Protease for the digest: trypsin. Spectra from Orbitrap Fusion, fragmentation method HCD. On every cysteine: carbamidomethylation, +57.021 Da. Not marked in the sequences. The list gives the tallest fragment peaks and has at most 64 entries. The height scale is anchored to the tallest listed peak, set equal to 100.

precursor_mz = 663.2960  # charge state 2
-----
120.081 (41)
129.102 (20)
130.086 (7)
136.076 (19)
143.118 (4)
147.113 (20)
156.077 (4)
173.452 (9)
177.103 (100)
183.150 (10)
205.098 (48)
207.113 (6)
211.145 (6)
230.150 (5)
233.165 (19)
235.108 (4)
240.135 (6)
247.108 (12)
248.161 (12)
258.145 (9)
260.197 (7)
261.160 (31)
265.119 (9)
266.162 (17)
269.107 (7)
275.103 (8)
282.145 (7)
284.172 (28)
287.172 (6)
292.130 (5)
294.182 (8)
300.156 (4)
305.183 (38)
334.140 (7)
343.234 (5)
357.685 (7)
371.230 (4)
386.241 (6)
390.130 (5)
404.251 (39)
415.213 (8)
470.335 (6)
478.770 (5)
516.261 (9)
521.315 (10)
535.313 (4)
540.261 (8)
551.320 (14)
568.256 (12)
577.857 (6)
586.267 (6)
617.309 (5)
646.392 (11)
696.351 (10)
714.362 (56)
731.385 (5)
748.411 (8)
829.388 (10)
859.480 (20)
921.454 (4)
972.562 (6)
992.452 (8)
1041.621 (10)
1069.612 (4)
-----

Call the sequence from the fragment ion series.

The 2+ precursor ion, m/z 663.2960, has neutral mass 1324.577 Da.

y ladder, starting at 19.018 for water plus a proton, read from the C-terminus:
y1 147.113: +128.095 = K
y2 284.172: +137.059 = H
y3 415.213: +131.041 = M
y4 516.261: +101.048 = T
y5 617.309: +101.048 = T
y6 714.362: +97.053 = P
y7 829.388: +115.026 = D
y8 992.452: +163.064 = Y
Whole peptide (MH+) minus the last y ion: 333.13 = a gap, perhaps F + W, or M(+15.99) + W

With a proton (1.007) as the starting point, the b ladder from the N-terminus reads:
b2 205.098: +204.091 = a gap, perhaps F + G
b3 334.140: +129.042 = E

These steps get as far as [204.091 Da]EYDPTTMHK, leaving the gaps open.

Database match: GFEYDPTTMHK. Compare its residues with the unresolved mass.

204.091 = GF (calculated 204.090)
Its calculated mass is 1324.576 Da, and the precursor gives 1324.577.

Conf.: near certain
Fragment matches: {"Imm-F": 120.081, "y1-H2O": 129.102, "y1-NH3": 130.086, "Imm-Y": 136.076, "y1": 147.113, "a2": 177.103, "b2": 205.098, "y2-H2O": 266.162, "MH internal": 269.107, "y2": 284.172, "y5-H2O++": 300.156, "b3": 334.140, "y6++": 357.685, "y3": 415.213, "y4": 516.261, "PTTMH internal": 568.256, "y5": 617.309, "y6-H2O": 696.351, "y6": 714.362, "y7": 829.388, "y8": 992.452}